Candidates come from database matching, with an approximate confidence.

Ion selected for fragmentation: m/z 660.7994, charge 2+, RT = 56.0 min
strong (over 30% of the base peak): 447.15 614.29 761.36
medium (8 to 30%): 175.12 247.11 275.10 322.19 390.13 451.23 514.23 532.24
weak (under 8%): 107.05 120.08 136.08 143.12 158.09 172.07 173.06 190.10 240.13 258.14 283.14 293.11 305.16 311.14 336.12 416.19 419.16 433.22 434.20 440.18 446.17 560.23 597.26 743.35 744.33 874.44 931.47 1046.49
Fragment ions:
y1	175.12
y2	322.19
y3	451.23
y4	614.29
y5	761.36
y6	874.44
y7	931.47
y8	1046.49
b2	275.10
b3	390.13
b4	447.15
b5	560.23
y1-NH3	158.09
y2-NH3	305.16
y3-H2O	433.22
y3-NH3	434.20
y4-NH3	597.26
y5-H2O	743.35
y5-NH3	744.33
a2	247.11
a4	419.16
a5	532.24
internal-DG	173.06
internal-FY-CO	283.14
internal-YE	293.11
internal-FY	311.14
internal-YDG	336.12
internal-FYE	440.18
imm F	120.08
imm Y	136.08
Putative IDs: {"(pyro)-QYDGIFYEFR": 0.99}
Molecular formula: C64H81N13O18
Intensity explained: 92%
Cleavages seen: 8 of 9
Protein: Protein NipSnap homolog 3A (NIPSNAP3A, Q9UFN0)
Species: Homo sapiens

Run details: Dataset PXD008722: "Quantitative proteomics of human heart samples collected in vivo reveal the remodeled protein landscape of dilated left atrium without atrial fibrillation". Taxonomy: Homo sapiens. Conditions of this sample: material: right atrium biopsy; clinical group: mitral valve regurgitation; fraction: 7. Enzyme used for proteolysis: trypsin. Instrument: Q Exactive, HCD.